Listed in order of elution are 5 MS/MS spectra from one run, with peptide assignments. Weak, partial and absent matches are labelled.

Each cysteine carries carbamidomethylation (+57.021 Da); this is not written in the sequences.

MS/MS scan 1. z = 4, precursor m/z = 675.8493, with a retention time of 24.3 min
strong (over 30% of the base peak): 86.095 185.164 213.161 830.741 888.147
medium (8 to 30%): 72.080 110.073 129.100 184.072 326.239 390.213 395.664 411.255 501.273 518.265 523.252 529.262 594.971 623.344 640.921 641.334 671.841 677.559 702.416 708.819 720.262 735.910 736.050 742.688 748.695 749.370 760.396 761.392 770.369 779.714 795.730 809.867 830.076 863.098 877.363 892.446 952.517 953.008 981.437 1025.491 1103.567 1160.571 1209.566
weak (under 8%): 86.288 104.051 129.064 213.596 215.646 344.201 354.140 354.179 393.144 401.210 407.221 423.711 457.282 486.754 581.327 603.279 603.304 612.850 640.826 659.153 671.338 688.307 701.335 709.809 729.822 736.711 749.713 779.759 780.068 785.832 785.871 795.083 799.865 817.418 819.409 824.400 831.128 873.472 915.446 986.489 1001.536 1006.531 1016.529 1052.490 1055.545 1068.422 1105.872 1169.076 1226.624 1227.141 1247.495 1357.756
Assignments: V immonium = 72.080; L/I immonium = 86.095; M immonium = 104.051; H immonium = 110.073; a2 = 185.164; b2 = 213.161; b3 = 326.239; internal VLM = 344.201; internal HTD = 354.140; y4 = 390.213; b4 = 457.282; y9++ = 501.273; y5 = 518.265; y11-H2O++ = 612.850; precursor-H2O++++ = 671.338; b13++ = 729.822; y13++ = 735.910; y20+++ = 748.695; y7 = 760.396; y22+++ = 830.076; y23+++ = 863.098; y8 = 873.472; y9 = 1001.536; b9 = 1006.531; y12 = 1357.756
Proposed peptide: IVLMPVHTDADIDKIQLEIQAGSR with a calcium ion in place of two protons (+37.947 Da) (unlocalised) [90%]
Precursor neutral mass: 2699.368 Da

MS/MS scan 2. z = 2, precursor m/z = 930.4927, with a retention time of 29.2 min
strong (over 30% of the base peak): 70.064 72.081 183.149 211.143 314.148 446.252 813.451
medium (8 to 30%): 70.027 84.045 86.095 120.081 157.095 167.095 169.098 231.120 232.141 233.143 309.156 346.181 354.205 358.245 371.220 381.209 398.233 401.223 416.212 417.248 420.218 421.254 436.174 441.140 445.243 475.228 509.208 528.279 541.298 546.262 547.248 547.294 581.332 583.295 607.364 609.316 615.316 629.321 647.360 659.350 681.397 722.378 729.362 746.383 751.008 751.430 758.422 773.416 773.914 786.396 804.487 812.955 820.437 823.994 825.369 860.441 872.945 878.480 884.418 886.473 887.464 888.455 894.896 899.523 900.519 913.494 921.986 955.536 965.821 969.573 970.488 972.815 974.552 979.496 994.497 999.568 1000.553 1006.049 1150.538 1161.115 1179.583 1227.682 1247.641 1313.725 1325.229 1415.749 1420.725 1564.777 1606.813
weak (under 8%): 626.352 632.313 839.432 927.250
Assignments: P immonium = 70.064; E-H2O immonium = 84.045; L/I immonium = 86.095; F immonium = 120.081; y2 = 232.141; b3-H2O = 314.148; y3 = 346.181; internal LTSN = 416.212; a4 = 417.248; b4 = 445.243; y4 = 475.228; b5-H2O = 528.279; y5 = 546.262; b6-H2O = 615.316; internal PLTSNL = 626.352; y6 = 659.350; b7-H2O = 729.362; y15++ = 813.451; b8 = 860.441; y8 = 887.464; precursor-NH3++ = 921.986; b9-H2O = 955.536; y9 = 1000.553; y11 = 1227.682; y13 = 1415.749
Proposed peptide: FSPLTSNLIN[+0.9840]LLAENGR [50%]
Precursor neutral mass: 1858.971 Da

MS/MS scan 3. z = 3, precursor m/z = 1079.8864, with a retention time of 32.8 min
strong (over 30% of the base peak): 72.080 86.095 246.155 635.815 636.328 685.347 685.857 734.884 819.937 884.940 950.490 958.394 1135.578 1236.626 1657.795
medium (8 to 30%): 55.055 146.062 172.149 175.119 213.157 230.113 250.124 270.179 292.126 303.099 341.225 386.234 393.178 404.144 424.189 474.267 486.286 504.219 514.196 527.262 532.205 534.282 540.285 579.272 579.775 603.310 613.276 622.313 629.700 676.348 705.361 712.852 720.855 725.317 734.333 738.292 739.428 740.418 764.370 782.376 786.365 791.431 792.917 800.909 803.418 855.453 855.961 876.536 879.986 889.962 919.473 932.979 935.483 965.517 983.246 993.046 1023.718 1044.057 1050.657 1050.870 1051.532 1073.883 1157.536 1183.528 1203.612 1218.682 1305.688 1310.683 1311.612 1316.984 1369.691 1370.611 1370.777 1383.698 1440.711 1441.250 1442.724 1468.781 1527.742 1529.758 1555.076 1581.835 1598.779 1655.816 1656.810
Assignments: V immonium = 72.080; L/I immonium = 86.095; y1 = 175.119; y2 = 246.155; internal VLG = 270.179; internal SGFT = 393.178; y4 = 474.267; b9++ = 579.775; y5 = 603.310; b11++ = 685.857; y13++ = 720.855; internal PRPFQL = 739.428; y14++ = 764.370; b6 = 786.365; y7 = 803.418; b15++ = 855.961; y17++ = 884.940; b17-NH3++ = 919.473; y8 = 950.490; precursor-H2O+++ = 1073.883; y10 = 1135.578; y11 = 1236.626; y12 = 1383.698; y13 = 1440.711; y14 = 1527.742; y15 = 1598.779; y16 = 1655.816; y16 isotope = 1656.810
Proposed peptide: [+43.0058]-METQPRPFQLVVLGASGFTGQFVTEEVAR [85%]
Error: +2.6 ppm; Precursor neutral mass: 3236.637 Da; Stretches of unproven order: M1-R6, P7-Q9, L10-V11, G20-Q21, V23-T24, E26-V27

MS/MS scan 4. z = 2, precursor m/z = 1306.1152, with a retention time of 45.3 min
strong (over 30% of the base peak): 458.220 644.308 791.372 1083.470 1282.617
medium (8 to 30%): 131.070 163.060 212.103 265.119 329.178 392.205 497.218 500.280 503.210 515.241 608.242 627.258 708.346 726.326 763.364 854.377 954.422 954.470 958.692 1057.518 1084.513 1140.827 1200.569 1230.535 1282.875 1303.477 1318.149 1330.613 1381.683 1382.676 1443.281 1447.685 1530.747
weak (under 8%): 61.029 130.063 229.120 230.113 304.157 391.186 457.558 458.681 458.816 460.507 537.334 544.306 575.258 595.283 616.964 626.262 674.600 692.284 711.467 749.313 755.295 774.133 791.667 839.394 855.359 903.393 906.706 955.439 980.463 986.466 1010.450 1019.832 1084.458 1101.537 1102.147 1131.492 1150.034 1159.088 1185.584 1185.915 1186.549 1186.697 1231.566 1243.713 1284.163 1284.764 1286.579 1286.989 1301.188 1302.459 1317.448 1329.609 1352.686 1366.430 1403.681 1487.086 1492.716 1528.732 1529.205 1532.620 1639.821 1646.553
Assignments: b2-H2O = 212.103; b2 = 230.113; y2 = 304.157; b3 = 329.178; y3 = 391.186; b4 = 458.220; internal WFY = 497.218; internal PGAAFM = 575.258; y5 = 595.283; b5 = 644.308; b6 = 791.372; y7 = 839.394; b7 = 954.422; y8 = 986.466; y9 = 1057.518; b8 = 1083.470; y11 = 1185.584; b9 = 1230.535; y12 = 1282.617; b10 = 1329.609; y13 = 1381.683; y13 isotope = 1382.676; y14 = 1528.732; y15-H2O = 1639.821
Proposed peptide: [+43.0058]-SVVEWFYEFVPGAAFMLGFSER [90%]
Error: -3.6 ppm; Precursor neutral mass: 2610.216 Da; Stretches of unproven order: S1-V2, G12-A13, M16-L17, G18-F19, E21-R22

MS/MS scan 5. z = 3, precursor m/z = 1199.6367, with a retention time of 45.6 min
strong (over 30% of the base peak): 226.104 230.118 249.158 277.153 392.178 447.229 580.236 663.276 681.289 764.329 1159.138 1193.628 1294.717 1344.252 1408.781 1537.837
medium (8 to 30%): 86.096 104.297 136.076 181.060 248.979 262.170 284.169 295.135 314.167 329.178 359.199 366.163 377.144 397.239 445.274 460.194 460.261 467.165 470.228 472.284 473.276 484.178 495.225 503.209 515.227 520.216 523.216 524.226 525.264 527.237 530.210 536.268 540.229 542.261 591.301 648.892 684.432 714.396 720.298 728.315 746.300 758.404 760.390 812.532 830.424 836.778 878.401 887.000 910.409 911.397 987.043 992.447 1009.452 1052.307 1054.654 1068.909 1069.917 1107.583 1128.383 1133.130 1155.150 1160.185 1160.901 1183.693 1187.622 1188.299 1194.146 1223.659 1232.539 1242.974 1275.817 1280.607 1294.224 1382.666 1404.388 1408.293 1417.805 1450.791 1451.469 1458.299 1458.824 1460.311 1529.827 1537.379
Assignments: L/I immonium = 86.096; Y immonium = 136.076; a2 = 249.158; b2 = 277.153; internal TQV = 329.178; y3 = 359.199; b3 = 392.178; internal VLPS = 397.239; y4 = 472.284; a4 = 495.225; b4 = 523.216; b5 = 580.236; y11++ = 648.892; b6-H2O = 663.276; b6 = 681.289; y6 = 684.432; b7-H2O = 764.329; y7 = 812.532; y15++ = 887.000; b8 = 910.409; y17++ = 987.043; b9-NH3 = 992.447; b9 = 1009.452; y9 = 1054.654; y29+++ = 1068.909; y10 = 1183.693; precursor-NH3+++ = 1193.628; y21++ = 1194.146; b12 = 1280.607; y23++ = 1294.224; y23++ isotope = 1294.717; y26++ = 1458.299
Proposed peptide: YLDMGTTQVSLATIESILMMTLELEKLVLPSR picked at isotope +1 [50%]
Precursor neutral mass: 3595.888 Da (M+1 peak)

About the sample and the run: Protein cleavage by trypsin. Method used for fragmentation: CID.